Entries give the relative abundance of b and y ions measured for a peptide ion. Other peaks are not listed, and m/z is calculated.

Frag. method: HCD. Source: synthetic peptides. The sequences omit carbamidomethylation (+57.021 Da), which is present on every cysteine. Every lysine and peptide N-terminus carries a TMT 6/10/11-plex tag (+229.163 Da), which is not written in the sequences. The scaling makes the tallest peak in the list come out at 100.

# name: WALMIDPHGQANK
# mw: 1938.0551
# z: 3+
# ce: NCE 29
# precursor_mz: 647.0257
376.276  2% [y1];
416.250  2% [b1];
442.251  9% [y6++];
487.287  2% [b2];
490.319  2% [y2];
490.777  100% [y7++];
561.356  4% [y3];
597.321  3% [b8++];
600.371  3% [b3];
625.831  2% [b9++];
689.414  2% [y4];
689.861  2% [b10++];
731.411  2% [b4];
746.436  11% [y5];
844.495  1% [b5];
959.522  36% [b6]

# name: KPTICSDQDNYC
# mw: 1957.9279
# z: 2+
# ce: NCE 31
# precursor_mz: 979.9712
179.048  13% [y1];
342.112  18% [y2];
456.155  5% [y3];
573.341  3% [b6++];
587.428  60% [b1];
630.855  63% [b7++];
694.884  19% [b8++];
699.240  3% [y5];
752.398  93% [b9++];
785.529  5% [b3];
809.419  100% [b10++];
890.951  63% [b11++];
898.613  11% [b4];
1058.643  6% [b5];
1145.675  2% [b6];
1260.702  7% [b7];
1372.514  4% [y11];
1388.761  3% [b8];
1503.788  3% [b9];
1617.831  2% [b10]

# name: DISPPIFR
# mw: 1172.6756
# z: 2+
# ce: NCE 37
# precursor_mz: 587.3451
175.119  89% [y1];
322.187  11% [y2];
345.197  53% [b1];
458.281  23% [b2];
532.324  6% [y4];
545.313  100% [b3];
629.377  47% [y5];
642.366  12% [b4];
716.409  35% [y6];
829.493  97% [y7];
852.503  46% [b6];
999.571  22% [b7]

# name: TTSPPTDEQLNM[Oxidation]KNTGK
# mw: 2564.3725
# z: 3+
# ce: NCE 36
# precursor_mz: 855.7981
331.218  42% [b1];
376.276  12% [y1];
432.266  38% [b2];
433.297  25% [y2];
503.326  13% [y5++];
519.298  100% [b3];
534.345  20% [y3];
576.844  4% [y6++];
616.350  1% [b4];
633.866  8% [y7++];
648.388  23% [y4];
690.408  5% [y8++];
754.437  6% [y9++];
814.451  14% [b6];
818.958  13% [y10++];
876.472  3% [y11++];
926.996  3% [y12++];
929.478  49% [b7];
959.503  4% [b13++];
975.522  11% [y13++];
1005.646  11% [y5];
1016.525  7% [b14++];
1024.048  34% [y14++];
1058.520  18% [b8];
1067.049  2% [b15++];
1067.564  9% [y15++];
1095.559  3% [b16++];
1118.088  5% [y16++];
1186.579  16% [b9];
1266.724  4% [y7];
1299.663  7% [b10];
1413.706  6% [b11]

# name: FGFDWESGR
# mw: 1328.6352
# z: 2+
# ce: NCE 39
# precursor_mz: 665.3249
175.119  23% [y1];
232.140  6% [y2];
319.172  47% [y3];
377.239  17% [b1];
434.260  11% [b2];
448.215  5% [y4];
581.328  11% [b3];
634.294  99% [y5];
696.355  100% [b4];
749.321  6% [y6];
882.435  17% [b5];
896.390  4% [y7];
953.411  17% [y8];
1011.477  17% [b6];
1098.509  4% [b7];
1155.531  10% [b8]

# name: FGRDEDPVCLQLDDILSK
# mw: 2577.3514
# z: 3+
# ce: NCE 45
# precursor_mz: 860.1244
295.684  5% [b3++];
353.198  17% [b4++];
376.276  28% [y1];
377.239  6% [b1];
417.719  16% [b5++];
434.260  5% [b2];
463.308  40% [y2];
475.232  100% [b6++];
523.759  11% [b7++];
576.392  26% [y3];
590.361  4% [b3];
653.308  10% [b9++];
689.476  9% [y4];
705.388  8% [b4];
709.850  2% [b10++];
773.880  2% [b11++];
804.503  6% [y5];
834.431  6% [b5];
919.530  5% [y6];
949.458  41% [b6];
1032.614  2% [y7];
1101.567  1% [y17++];
1145.579  3% [b8]

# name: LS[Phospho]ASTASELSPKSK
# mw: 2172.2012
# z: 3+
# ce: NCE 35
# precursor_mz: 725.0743
343.254  59% [b1];
376.276  61% [y1];
410.786  6% [y3++];
459.313  100% [y4++];
463.308  33% [y2];
502.829  50% [y5++];
559.371  41% [y6++];
623.892  9% [y7++];
667.408  17% [y8++];
702.927  12% [y9++];
753.451  10% [y10++];
796.967  14% [y11++];
832.485  21% [y12++];
917.618  56% [y4];
927.439  6% [b7];
1004.650  29% [y5];
1117.734  7% [y6];
1404.846  5% [y9]

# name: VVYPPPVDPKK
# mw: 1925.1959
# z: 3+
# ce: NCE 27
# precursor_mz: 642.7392
329.239  5% [b1];
376.276  1% [y1];
415.797  100% [y3++];
428.307  5% [b2];
473.310  3% [y4++];
591.370  15% [b3];
619.897  3% [y7++];
668.424  19% [y8++];
749.955  4% [y9++];
799.490  2% [y10++];
830.586  2% [y3];
1096.624  15% [b8]